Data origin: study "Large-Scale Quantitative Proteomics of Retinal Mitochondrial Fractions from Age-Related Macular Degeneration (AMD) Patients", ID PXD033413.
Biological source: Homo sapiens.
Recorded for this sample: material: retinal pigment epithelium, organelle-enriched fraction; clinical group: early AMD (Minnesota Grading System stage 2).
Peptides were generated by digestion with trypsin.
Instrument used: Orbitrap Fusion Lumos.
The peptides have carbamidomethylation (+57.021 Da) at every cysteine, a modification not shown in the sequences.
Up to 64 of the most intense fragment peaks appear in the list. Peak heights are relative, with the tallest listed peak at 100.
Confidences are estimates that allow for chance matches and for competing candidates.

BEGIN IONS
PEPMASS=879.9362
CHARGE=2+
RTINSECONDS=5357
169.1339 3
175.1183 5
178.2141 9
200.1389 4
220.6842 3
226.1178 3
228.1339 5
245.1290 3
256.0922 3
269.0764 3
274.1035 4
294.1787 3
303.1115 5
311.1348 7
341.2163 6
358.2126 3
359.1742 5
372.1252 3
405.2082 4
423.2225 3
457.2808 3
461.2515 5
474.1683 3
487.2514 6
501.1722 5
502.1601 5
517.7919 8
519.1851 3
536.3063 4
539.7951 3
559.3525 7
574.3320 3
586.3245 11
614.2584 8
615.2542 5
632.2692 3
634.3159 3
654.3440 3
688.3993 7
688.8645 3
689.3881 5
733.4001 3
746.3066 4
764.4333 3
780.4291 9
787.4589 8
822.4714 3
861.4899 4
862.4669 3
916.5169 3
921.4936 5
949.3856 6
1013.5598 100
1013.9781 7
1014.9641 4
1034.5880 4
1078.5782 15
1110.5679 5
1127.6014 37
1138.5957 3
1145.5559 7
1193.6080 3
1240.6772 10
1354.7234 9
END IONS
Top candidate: ESGMNLNPEVEGTLIR (confidence 99%)
Mods: none
Molecular formula: C73H123N21O27S
Calculated mass: 1757.8618 Da
Mass error: -2.2 ppm
Bond coverage: 10 of 15
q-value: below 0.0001
From protein: Ribosome-recycling factor, mitochondrial (MRRF, Q96E11)
Position in protein: 164-179
Organism: Homo sapiens
Observed mass: 1757.858 Da
Ions assigned: y9 = 1013.5598, y10 = 1127.6014, y11 = 1240.6772, y12 = 1354.7234, b6-H2O = 614.2584, y7 = 787.4589, y5 = 559.3525, y6 = 688.3993, b5-NH3 = 502.1601, internal MNL = 359.1742, internal NL = 228.1339, b5-H2O = 501.1722, y1 = 175.1183, b6-NH3 = 615.2542, y10-NH3 = 1110.5679, internal GMN = 303.1115, internal NL-CO = 200.1389, b3 = 274.1035, b7 = 746.3066, b6 = 632.2692, y8 = 916.5169, b5 = 519.1851, b3-H2O = 256.0922